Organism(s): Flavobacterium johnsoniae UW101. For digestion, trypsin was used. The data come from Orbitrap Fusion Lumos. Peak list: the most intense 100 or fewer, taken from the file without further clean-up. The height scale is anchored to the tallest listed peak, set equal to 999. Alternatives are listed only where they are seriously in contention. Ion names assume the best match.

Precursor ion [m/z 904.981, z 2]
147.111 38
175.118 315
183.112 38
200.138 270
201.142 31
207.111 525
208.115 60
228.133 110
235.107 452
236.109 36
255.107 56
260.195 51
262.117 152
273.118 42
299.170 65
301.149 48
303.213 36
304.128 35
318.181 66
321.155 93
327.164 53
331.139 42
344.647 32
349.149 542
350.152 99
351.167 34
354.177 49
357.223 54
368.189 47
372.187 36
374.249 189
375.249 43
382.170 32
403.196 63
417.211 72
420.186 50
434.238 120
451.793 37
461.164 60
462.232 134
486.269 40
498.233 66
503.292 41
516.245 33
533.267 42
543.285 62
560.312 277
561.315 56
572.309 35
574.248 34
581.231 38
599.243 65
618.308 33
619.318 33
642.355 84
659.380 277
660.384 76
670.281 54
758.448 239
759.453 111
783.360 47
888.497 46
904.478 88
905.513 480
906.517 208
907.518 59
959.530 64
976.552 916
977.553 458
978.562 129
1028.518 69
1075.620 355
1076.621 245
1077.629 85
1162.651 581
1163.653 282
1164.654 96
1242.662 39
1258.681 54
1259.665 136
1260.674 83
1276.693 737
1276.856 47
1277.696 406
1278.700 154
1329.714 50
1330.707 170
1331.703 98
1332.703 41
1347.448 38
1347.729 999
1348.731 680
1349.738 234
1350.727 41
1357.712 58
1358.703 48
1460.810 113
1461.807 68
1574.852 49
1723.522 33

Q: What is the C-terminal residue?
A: That is arginine (R).

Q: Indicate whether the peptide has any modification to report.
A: No, none to report.

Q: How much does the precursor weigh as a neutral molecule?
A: Applying (m/z − 1.00728) × 2 yields 1807.947 Da.

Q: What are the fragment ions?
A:
175.118 → y1
303.213 → y2
374.249 → y3
503.292 → y4
560.312 → y5
659.380 → y6
758.448 → y7
976.552 → y9
1075.620 → y10
1162.651 → y11
1276.693 → y12
1347.729 → y13
1460.810 → y14
1574.852 → y15
235.107 → b2
349.149 → b3
462.232 → b4
533.267 → b5
357.223 → y3-NH3
486.269 → y4-NH3
543.285 → y5-NH3
642.355 → y6-NH3
888.497 → y8-NH3
959.530 → y9-NH3
1258.681 → y12-H2O
1259.665 → y12-NH3
1329.714 → y13-H2O
1330.707 → y13-NH3
331.139 → b3-H2O
516.245 → b5-NH3
207.111 → a2
321.155 → a3
434.238 → a4
200.138 → internal AK
228.133 → internal NI
255.107 → internal ANS-H2O
262.117 → internal FN
273.118 → internal ANS
299.170 → internal NIA
301.149 → internal NSV
318.181 → internal VAF
372.187 → internal ANSV
201.142 → internal AK isotope
208.115 → a2 isotope
236.109 → b2 isotope
350.152 → b3 isotope
375.249 → y3 isotope
561.315 → y5 isotope
660.384 → y6 isotope
759.453 → y7 isotope
977.553 → y9 isotope
978.562 → y9 2nd isotope
1076.621 → y10 isotope
1077.629 → y10 2nd isotope
1163.653 → y11 isotope
1164.654 → y11 2nd isotope
1260.674 → y12-NH3 isotope
1277.696 → y12 isotope
1278.700 → y12 2nd isotope
1331.703 → y13-NH3 isotope
1332.703 → y13-NH3 2nd isotope
1348.731 → y13 isotope
1349.738 → y13 2nd isotope
1461.807 → y14 isotope

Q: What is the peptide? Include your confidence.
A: SFNIANSVAFVVGEAKR
Reliability: high, 99%